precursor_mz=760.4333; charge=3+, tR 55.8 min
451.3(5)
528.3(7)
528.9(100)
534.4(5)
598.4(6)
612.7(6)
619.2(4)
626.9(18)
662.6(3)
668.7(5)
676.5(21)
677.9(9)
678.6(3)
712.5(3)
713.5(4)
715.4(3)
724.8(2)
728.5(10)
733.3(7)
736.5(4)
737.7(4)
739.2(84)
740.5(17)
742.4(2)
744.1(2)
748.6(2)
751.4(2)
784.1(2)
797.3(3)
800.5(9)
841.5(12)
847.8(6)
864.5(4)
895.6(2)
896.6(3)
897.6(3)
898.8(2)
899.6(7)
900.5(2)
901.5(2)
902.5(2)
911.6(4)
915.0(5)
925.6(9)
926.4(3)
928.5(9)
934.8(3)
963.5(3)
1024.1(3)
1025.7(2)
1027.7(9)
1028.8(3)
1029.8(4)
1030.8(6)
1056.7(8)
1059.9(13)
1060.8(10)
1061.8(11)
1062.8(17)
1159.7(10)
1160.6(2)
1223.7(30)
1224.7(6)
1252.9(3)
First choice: [+304.2071]-K[+304.2071]FGDPVVQSDM[+15.9949]K[+304.2071] (confident)
Modified residues: a TMTpro tag on the N-terminus, a TMTpro tag on K1, oxidation on M11 and a TMTpro tag on K12
Monoisotopic mass: 2278.2813 Da
Bond coverage: 7 of 11
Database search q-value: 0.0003
Protein's organism: Homo sapiens
Observed mass: 2278.278 Da
Fragment matches: y(1) +K[+304.2071] = 451.3, y(2) +M[+15.9949] = 598.4, y(3) +D = 713.5, y(4) +S = 800.5, y(5) +Q = 928.5, y(6) +V = 1027.7, y(8) +PV = 1223.7, b(4) = 1056.7, b(4) 2+ = 528.9, b(6) +PV = 1252.9, b(6) 2+ = 626.9, b(7) 2+ +V = 676.5, b(8) 2+ +Q = 740.5, b(9) 2+ +S = 784.1, b(10) 2+ +D = 841.5, b(11) 2+ +M[+15.9949] = 915.0, y(6) isotope = 1028.8, y(8) isotope = 1224.7

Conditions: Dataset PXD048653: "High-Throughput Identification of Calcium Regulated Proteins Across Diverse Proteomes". Species: Homo sapiens. Conditions of this sample: strain: HEK293T; material: cell lysate, soluble fraction after heating; treatment: thermal gradient 42-62 °C (PISA); fraction: 2. Protein cleavage by trypsin. Instrument used: Orbitrap Eclipse. Fragmentation used: CID. Fragment masses are of low resolution, good to about 0.5 m/z.